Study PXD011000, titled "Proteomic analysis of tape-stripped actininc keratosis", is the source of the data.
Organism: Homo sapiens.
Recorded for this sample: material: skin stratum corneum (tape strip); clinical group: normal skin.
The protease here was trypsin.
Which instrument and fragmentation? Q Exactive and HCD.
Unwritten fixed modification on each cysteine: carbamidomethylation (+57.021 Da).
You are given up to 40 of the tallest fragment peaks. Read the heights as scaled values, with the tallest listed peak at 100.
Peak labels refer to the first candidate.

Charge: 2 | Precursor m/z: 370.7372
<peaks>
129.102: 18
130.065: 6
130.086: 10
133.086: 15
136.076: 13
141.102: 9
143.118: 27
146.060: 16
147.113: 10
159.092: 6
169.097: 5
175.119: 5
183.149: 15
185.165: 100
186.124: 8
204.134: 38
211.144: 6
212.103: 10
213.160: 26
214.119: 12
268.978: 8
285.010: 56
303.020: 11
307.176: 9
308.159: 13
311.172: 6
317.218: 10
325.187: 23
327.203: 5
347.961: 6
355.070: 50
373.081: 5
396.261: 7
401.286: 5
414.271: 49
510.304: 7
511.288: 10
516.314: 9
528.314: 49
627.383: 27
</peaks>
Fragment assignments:
185.165 → a2
414.271 → y4
528.314 → y5
204.134 → y2
627.383 → y6
213.160 → b2
325.187 → internal-NPI
129.102 → y1-18
183.149 → internal-PI-28
214.119 → internal-VN
511.288 → y5-17
130.086 → y1-17
317.218 → y3
147.113 → y1
212.103 → internal-NP
186.124 → y2-18
396.261 → y4-18
211.144 → internal-PI
311.172 → internal-VNP
327.203 → b3
Ranking:
1) IVNPIGK - 99%
Theoretical neutral mass: 739.4592 Da
Error: +0.8 ppm
Bond coverage: 6 of 6
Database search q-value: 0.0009
Protein's organism: Homo sapiens
Measured neutral mass: 739.460 Da